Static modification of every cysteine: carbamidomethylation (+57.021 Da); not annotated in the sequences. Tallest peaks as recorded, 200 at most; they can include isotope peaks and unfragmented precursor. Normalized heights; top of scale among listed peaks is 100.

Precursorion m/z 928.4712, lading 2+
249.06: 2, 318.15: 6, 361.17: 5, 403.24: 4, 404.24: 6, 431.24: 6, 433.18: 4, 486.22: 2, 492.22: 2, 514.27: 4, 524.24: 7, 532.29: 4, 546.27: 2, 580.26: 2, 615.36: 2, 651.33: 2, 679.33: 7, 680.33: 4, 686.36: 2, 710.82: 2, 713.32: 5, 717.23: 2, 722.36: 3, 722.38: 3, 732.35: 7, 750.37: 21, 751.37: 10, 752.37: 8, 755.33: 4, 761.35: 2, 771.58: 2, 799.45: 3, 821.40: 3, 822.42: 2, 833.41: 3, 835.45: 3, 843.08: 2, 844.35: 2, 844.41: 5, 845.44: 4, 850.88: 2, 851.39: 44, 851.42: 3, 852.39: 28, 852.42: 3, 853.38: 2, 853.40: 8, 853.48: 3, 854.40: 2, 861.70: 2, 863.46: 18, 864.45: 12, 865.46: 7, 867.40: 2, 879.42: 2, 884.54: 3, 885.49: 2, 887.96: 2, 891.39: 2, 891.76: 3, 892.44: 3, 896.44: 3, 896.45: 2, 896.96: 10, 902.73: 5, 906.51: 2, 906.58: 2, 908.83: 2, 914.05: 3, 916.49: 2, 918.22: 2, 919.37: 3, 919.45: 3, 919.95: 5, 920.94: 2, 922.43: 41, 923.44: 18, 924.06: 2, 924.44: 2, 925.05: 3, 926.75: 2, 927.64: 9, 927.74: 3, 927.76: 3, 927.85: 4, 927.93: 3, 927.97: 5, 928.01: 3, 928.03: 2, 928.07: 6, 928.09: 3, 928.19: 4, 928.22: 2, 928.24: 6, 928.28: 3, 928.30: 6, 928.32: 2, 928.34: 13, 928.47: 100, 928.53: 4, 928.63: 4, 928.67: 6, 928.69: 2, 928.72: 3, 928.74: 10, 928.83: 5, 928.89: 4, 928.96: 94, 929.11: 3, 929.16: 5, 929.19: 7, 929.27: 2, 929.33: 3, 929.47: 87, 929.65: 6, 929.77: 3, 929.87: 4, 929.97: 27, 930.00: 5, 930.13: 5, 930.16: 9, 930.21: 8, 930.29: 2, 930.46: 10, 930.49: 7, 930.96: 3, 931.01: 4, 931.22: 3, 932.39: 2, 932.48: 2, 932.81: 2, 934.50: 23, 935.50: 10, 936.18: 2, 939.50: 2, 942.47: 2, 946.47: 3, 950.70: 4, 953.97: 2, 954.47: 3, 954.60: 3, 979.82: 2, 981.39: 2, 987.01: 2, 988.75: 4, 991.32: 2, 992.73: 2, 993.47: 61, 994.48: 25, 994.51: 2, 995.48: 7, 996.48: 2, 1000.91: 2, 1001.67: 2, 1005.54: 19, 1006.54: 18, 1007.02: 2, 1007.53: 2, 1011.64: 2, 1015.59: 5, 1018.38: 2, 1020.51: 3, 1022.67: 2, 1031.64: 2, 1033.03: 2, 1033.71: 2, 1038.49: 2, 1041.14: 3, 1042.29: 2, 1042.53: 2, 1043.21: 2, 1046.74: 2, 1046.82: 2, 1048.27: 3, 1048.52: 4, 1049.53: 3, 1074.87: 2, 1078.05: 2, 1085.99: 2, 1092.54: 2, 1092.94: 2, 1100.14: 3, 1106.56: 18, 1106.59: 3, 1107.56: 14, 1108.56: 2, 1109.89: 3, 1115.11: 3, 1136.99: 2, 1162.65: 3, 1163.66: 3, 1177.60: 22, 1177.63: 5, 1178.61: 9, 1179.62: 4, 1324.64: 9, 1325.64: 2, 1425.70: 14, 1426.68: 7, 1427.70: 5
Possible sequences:
  LGFITM(+15.99)AIAAPTEYWR | 99%
Modified residues: oxidation on M6 | Monoisotopic mass: 1854.9338 Da | Error: -3.2 ppm | Cleavages seen: 10 of 15 | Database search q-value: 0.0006 | Observed mass: 1854.928 Da | Order taken from the database: L1-F3, P11-E13, W15-R16
Assignments:
- 318.15: b3
- 361.17: y2
- 403.24: a4
- 431.24: b4
- 514.27: b5-H2O
- 524.24: y3
- 532.29: b5
- 651.33: a6
- 679.33: b6
- 722.38: a7
- 732.35: b7-H2O
- 750.37: b7
- 751.37: b7 13C
- 833.41: y6-H2O
- 851.39: y6
- 863.46: b8
- 864.45: b8 13C
- 916.49: b9-H2O
- 922.43: y7
- 923.44: y7 13C
- 934.50: b9
- 935.50: b9 13C
- 993.47: y8
- 994.48: y8 13C
- 1005.54: b10
- 1106.56: y9
- 1177.60: y10
- 1324.64: y11
- 1325.64: y11 13C
- 1425.70: y12
- 1426.68: y12 13C

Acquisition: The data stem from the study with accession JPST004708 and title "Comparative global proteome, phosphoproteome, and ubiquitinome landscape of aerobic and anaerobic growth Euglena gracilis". Derived from Euglena gracilis. Conditions of this sample: strain: NIES-48; material: cells; treatment: anaerobic (sealed, dark, no shaking, 2 days); medium: nitrogen-free modified Cramer-Myers medium pH 3.5; extract: K-epsilon-GG ubiquitin remnant peptide enrichment; method: timsTOF HT, 60 min gradient, DDA. The protease used was trypsin. The fragment scans are low resolution (about ±0.5 m/z).